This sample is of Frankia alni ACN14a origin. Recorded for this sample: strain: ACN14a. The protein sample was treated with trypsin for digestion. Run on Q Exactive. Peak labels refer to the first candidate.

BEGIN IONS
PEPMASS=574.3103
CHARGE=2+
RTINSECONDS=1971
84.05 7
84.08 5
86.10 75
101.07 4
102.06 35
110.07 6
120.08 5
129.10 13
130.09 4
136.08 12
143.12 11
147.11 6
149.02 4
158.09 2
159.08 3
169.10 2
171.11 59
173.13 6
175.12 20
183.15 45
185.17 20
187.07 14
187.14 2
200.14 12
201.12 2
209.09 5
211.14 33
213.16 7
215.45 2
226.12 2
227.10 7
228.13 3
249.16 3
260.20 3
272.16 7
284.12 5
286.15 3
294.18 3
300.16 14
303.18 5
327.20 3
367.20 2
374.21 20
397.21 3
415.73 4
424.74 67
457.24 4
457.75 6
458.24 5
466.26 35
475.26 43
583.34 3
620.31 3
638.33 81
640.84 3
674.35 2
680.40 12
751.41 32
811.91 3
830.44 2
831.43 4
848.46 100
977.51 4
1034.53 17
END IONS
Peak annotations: 175.12 is y1 +R | 303.18 is y2 +Q | 374.21 is y3 +A | 475.26 is y4 +T | 638.33 is y5 +Y | 751.41 is y6 +L | 848.46 is y7 +P | 424.74 is y7^2 | 977.51 is y8 +E | 1034.53 is y9 +G | 171.11 is b2 +LG | 300.16 is b3 +E | 397.21 is b4 +P | 158.09 is y1-NH3 | 286.15 is y2-NH3 | 367.20 is y6-H2O^2 | 415.73 is y7-H2O^2 | 143.12 is a2 | 272.16 is a3 | 159.08 is internal GE-CO | 183.15 is internal PL-CO | 187.07 is internal GE | 209.09 is internal EP-H2O | 211.14 is internal PL | 227.10 is internal EP | 284.12 is internal GEP | 674.35 is internal PLYTAQ | 84.05 is Imm-E-H2O | 86.10 is Imm-L/I | 101.07 is Imm-Q | 102.06 is Imm-E | 136.08 is Imm-Y
ID: LGEPLYTAQR
Certainty: 99%
Other candidates: nothing close
Elemental formula: C51H82N14O16
Calculated monoisotopic mass: 1146.6033 Da
Bonds covered: 9 of 9
From protein: Bacterioferritin (FRAAL1472, Q0RQP5)
Residues: 145-154
Taxon: Frankia alni
Precursor neutral mass: 1146.606 Da
Order taken from the database: none